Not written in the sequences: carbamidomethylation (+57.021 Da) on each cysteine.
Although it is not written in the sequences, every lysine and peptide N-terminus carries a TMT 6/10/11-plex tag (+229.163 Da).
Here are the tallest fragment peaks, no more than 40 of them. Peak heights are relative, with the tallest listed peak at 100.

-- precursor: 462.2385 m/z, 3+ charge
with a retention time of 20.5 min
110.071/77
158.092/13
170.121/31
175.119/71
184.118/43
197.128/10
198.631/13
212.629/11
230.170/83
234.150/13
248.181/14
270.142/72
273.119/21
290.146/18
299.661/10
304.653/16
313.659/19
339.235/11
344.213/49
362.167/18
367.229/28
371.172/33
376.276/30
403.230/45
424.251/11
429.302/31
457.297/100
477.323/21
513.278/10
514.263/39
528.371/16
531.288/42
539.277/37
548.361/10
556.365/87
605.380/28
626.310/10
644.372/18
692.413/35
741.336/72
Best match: HGDSDLQLDR
Confidence: high, 99%
Other contenders: none
Modifications: only the fixed ones
Intensity explained: 62%
Backbone bonds with an ion: 9 of 9
Measured neutral mass: 1383.694 Da
Annotation:
110.071/77 imm. H
158.092/13 y(1)-NH3
170.121/31 unassigned
175.119/71 y(1)
184.118/43 b(1)++
197.128/10 unassigned
198.631/13 unassigned
212.629/11 b(2)++
230.170/83 intact tag
234.150/13 unassigned
248.181/14 unassigned
270.142/72 b(3)++
273.119/21 y(2)-NH3
290.146/18 y(2)
299.661/10 unassigned
304.653/16 b(4)-H2O++
313.659/19 b(4)++
339.235/11 a(1)
344.213/49 unassigned
362.167/18 b(5)-H2O++
367.229/28 b(1)
371.172/33 b(5)++
376.276/30 unassigned
403.230/45 y(3)
424.251/11 b(2)
429.302/31 unassigned
457.297/100 unassigned
477.323/21 unassigned
513.278/10 y(4)-H2O
514.263/39 y(4)-NH3
528.371/16 unassigned
531.288/42 y(4)
539.277/37 b(3)
548.361/10 unassigned
556.365/87 unassigned
605.380/28 unassigned
626.310/10 b(4)
644.372/18 y(5)
692.413/35 unassigned
741.336/72 b(5)

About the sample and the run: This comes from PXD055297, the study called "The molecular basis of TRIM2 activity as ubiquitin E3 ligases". Species listed for the study: Homo sapiens and Mus musculus. Recorded for this sample: method: TMT isobaric labelling, high pH reversed-phase fractionation, nanoLC-MS/MS DDA; fraction: fraction 3. Digestion enzyme: trypsin. Fragmentation | HCD.